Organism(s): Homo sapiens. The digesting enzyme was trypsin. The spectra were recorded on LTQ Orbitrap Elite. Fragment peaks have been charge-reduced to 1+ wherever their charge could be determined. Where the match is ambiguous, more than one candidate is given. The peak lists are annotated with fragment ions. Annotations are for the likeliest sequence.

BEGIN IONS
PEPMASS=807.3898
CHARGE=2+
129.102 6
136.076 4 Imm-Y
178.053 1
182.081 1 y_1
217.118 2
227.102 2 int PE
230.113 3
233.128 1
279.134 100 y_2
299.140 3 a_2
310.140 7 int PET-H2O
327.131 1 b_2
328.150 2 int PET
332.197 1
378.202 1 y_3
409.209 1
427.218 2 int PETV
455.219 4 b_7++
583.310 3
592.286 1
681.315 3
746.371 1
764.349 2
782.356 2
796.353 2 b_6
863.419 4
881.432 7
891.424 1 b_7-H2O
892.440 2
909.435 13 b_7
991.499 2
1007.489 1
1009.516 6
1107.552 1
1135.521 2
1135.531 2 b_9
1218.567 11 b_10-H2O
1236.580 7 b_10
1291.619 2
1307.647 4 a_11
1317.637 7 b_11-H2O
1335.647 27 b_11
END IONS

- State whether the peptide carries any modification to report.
  None to report.

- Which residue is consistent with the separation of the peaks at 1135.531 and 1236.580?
  They sit 101.049 apart, and that matches threonine (T) (residue mass 101.048).

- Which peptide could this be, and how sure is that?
  YYKPEDLPETVPY
Match probability: 0.99

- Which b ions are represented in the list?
  b2, b6, b7, b9, b10 and b11.

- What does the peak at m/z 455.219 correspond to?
  m/z 455.219 = b_7++; the first 7 residues (YYKPEDL), charge 2+.